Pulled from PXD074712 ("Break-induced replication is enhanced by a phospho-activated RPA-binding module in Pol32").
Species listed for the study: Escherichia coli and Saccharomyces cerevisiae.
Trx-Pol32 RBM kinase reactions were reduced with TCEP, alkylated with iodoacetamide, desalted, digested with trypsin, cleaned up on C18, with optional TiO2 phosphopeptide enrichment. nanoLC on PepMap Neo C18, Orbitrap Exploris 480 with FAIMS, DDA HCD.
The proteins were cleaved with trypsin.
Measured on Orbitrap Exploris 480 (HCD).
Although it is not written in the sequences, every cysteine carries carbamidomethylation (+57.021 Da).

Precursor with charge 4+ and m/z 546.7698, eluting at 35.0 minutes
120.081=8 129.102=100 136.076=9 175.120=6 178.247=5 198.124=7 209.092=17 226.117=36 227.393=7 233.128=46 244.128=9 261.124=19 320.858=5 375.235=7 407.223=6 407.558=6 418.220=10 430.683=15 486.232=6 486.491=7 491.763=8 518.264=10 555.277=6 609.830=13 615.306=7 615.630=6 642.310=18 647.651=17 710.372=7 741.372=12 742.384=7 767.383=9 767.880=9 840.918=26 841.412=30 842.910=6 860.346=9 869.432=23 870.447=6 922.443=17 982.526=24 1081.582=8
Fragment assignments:
  175.120 y1
  418.220 y3
  555.277 y4
  642.310 y5
  741.372 y6
  869.432 y7
  982.526 y8
  491.763 y8^2
  1081.582 y9
  609.830 y10^2
  767.383 y13^2
  840.918 y14^2
  922.443 y15^2
  615.306 y15^3
  647.651 y16^3
  244.128 b2
  226.117 b2-H2O
  486.232 b4-H2O
  233.128 internal PY-CO
  261.124 internal PY
  120.081 immonium F
  136.076 immonium Y
  767.880 y13^2+i
  841.412 y14^2+i
Candidates, best first: {"DKPYFDAEHVIQVSHGWR": "firm, 99%"}
Chemical formula: C100H142N28O28
Theoretical neutral mass: 2183.0548 Da
Mass error: -2.2 ppm
Share of listed intensity explained: 62%
Bond coverage: 13 of 17
Source protein: Glycerol-1-phosphate phosphohydrolase 2 (GPP2, P40106)
Location: 40-57
Protein's organism: Saccharomyces cerevisiae
Observed mass: 2183.050 Da